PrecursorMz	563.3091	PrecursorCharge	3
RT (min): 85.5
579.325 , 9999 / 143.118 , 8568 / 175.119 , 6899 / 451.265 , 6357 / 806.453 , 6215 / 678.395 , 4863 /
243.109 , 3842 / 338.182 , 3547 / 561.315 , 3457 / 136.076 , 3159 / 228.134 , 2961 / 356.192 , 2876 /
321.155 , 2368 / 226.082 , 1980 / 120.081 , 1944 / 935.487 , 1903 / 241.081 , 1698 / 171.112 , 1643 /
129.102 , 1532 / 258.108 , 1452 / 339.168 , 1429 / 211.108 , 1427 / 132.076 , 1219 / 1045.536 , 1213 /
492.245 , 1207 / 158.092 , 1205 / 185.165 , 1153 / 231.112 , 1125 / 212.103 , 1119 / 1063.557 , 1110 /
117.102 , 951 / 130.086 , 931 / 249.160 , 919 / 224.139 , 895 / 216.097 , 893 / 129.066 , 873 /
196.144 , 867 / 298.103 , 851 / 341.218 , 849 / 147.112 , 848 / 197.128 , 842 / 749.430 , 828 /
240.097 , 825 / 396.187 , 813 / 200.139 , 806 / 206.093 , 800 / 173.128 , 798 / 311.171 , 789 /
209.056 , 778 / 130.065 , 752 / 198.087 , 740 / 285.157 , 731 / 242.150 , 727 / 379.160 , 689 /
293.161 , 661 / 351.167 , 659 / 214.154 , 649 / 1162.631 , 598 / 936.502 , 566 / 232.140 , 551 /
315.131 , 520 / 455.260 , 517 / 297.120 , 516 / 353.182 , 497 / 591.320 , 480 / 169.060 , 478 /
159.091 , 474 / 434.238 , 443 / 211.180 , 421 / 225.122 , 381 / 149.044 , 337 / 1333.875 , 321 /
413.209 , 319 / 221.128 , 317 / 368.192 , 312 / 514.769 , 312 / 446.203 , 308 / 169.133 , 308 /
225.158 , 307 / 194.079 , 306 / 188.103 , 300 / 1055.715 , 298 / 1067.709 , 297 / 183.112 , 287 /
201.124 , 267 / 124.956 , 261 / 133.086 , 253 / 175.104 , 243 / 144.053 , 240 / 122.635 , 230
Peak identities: int(GA) at 129.066; imm(Y) at 136.076; a2 at 143.118; y1-NH3 at 158.092; b2 at 171.112; y1 at 175.119; int(IN-CO) at 200.139; int(QL-CO) at 214.154; int(IN) at 228.134; int(QE-H2O) at 240.097; int(QL) at 242.150; int(NQ) at 243.109; int(QE) at 258.108; b3 at 285.157; int(QEG-H2O) at 297.120; int(QEG) at 315.131; y2-NH3 at 321.155; y2 at 338.182; int(QLV) at 341.218; int(INQ) at 356.192; b4-NH3 at 396.187; b4 at 413.209; y3-NH3 at 434.238; y3 at 451.265; int(NQLV) at 455.260; y4-H2O at 561.315; y4 at 579.325; y5 at 678.395; y6 at 749.430; y7 at 806.453; y8 at 935.487; y9-H2O at 1045.536; y9 at 1063.557; y10 at 1162.631
ID: GINQLVQEGAVQLYR (confidence 99%)
Modifications: none | Elemental formula: C74H122N22O23 | Theoretical neutral mass: 1686.9053 Da | Error: +0.1 ppm | Matched intensity: 68% | Bonds covered: 13 of 14 | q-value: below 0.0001 | Protein: Peptide chain release factor 3 (prfC, A0A0B6A5U2) | Position in protein: 414-428 | Organism: Priestia megaterium | Stretches of unproven order: G1-I2

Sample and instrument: The biological source of the sample is Priestia megaterium NBRC 15308 = ATCC 14581. Proteomic analysis of Priestia megaterium cells on a Q Exactive mass spectrometer. Sample conditions: strain: NBRC 15308 (ATCC 14581). The proteins had been digested by trypsin. Instrument | Q Exactive.